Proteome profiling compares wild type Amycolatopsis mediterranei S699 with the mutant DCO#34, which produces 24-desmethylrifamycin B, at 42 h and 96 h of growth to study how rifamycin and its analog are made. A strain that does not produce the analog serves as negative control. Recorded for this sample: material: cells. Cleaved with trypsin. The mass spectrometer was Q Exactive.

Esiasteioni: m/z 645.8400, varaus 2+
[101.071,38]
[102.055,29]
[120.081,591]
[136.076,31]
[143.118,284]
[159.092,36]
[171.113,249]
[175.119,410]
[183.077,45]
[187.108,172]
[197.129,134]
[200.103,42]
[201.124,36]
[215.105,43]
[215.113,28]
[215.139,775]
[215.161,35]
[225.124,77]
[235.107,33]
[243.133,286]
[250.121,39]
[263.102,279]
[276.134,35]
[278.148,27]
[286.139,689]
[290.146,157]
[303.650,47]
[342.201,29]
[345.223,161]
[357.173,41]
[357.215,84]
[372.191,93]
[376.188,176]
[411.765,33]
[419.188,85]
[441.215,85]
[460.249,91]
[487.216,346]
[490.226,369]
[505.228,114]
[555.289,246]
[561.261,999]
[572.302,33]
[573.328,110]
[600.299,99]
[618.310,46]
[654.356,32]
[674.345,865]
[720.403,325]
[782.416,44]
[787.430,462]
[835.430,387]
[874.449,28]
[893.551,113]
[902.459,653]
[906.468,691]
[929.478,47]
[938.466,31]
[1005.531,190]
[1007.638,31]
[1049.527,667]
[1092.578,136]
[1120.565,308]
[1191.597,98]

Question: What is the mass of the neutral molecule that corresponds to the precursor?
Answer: 1289.665 Da, found by subtracting 1.00728 from the m/z and multiplying the difference by 2.

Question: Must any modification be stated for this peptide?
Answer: No modification to report.

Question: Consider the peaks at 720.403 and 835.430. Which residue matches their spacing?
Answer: Subtraction gives 115.027, which matches the residue mass of aspartate (D) (115.027).

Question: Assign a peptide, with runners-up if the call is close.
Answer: VADVADFLDAVR
Posterior probability: 99%

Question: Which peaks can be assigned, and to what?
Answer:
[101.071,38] unassigned
[102.055,29] unassigned
[120.081,591] immonium F
[136.076,31] unassigned
[143.118,284] a2
[159.092,36] unassigned
[171.113,249] b2
[175.119,410] y1
[183.077,45] unassigned
[187.108,172] unassigned
[197.129,134] unassigned
[200.103,42] unassigned
[201.124,36] unassigned
[215.105,43] unassigned
[215.113,28] unassigned
[215.139,775] unassigned
[215.161,35] unassigned
[225.124,77] unassigned
[235.107,33] unassigned
[243.133,286] unassigned
[250.121,39] unassigned
[263.102,279] unassigned
[276.134,35] unassigned
[278.148,27] unassigned
[286.139,689] b3
[290.146,157] unassigned
[303.650,47] unassigned
[342.201,29] unassigned
[345.223,161] y3
[357.173,41] internal ADVA
[357.215,84] unassigned
[372.191,93] unassigned
[376.188,176] internal DFL
[411.765,33] unassigned
[419.188,85] unassigned
[441.215,85] unassigned
[460.249,91] y4
[487.216,346] unassigned
[490.226,369] unassigned
[505.228,114] unassigned
[555.289,246] unassigned
[561.261,999] unassigned
[572.302,33] unassigned
[573.328,110] y5
[600.299,99] unassigned
[618.310,46] unassigned
[654.356,32] unassigned
[674.345,865] unassigned
[720.403,325] y6
[782.416,44] unassigned
[787.430,462] unassigned
[835.430,387] y7
[874.449,28] unassigned
[893.551,113] unassigned
[902.459,653] unassigned
[906.468,691] y8
[929.478,47] unassigned
[938.466,31] unassigned
[1005.531,190] y9
[1007.638,31] unassigned
[1049.527,667] unassigned
[1092.578,136] unassigned
[1120.565,308] y10
[1191.597,98] y11
Another precursor seems to contribute: ELFDLLAAEDR, charge 2, m/z 646.33; its peaks: b2 243.133, y2 290.146, y3 419.188, y4 490.226, b4 505.228, y5 561.261, b5 618.310, y6 674.345, y7 787.430, y8 902.459, y9 1049.527